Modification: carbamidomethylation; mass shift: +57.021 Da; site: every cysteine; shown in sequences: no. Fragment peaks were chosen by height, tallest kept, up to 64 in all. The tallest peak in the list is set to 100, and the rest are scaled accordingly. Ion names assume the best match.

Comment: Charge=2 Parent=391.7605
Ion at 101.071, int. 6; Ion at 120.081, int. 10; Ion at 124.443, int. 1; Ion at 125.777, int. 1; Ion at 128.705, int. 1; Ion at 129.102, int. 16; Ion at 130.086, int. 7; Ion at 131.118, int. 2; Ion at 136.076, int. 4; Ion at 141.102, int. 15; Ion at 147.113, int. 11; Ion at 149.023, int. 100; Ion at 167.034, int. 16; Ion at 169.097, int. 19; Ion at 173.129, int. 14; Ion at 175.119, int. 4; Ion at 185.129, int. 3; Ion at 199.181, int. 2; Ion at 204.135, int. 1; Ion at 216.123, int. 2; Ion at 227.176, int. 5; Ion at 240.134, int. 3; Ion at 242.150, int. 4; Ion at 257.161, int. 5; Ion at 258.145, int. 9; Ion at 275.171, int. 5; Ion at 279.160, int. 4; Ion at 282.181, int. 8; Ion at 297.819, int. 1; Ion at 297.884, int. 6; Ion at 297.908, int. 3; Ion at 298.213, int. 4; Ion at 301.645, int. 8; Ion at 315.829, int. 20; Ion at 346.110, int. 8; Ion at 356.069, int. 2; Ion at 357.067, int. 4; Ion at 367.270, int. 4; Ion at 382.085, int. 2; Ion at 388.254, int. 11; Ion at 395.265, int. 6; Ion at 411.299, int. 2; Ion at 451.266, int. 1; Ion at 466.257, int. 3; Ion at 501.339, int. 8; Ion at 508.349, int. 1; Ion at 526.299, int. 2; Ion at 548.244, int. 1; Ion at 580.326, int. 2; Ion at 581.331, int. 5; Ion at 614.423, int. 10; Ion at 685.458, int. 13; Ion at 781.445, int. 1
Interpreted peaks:
147.113	y(1)
275.171	y(2)
388.254	y(3)
501.339	y(4)
614.423	y(5)
685.458	y(6)
169.097	b(2)
282.181	b(3)
395.265	b(4)
508.349	b(5)
129.102	y(1)-H2O
130.086	y(1)-NH3
257.161	y(2)-H2O
258.145	y(2)-NH3
141.102	a(2)
367.270	a(4)
298.213	internal AII
411.299	internal AIIL
101.071	Q immonium
Assignment: PAIILQK
Posterior probability: 0.99
Elemental formula: C37H67N9O9; Monoisotopic mass: 781.5062 Da; Bond coverage: 6 of 6; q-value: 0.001; Observed mass: 781.506 Da; Order not shown by the fragments: none

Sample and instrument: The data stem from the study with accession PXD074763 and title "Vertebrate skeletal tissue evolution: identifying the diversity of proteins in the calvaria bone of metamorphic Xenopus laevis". The sample comes from Xenopus laevis. Stage NF60 calvaria cleaned with collagenase/trypsin and dried, chondroitinase-treated, then extracted sequentially with 4 M guanidine (E1) and 0.5 M EDTA (E2). SP3 cleanup and trypsin digestion, reversed-phase nanoLC on UltiMate 3000 with Q Exactive HF-X, HCD. The sample: material: calvaria bone (frontoparietal); time: stage NF60 (metamorphic tadpole). Cleaved with trypsin. The mass spectrometer used for acquisition was Q Exactive HF-X. Peaks come from MaxQuant's processed lists, in which most multiply charged fragments are given as 1+.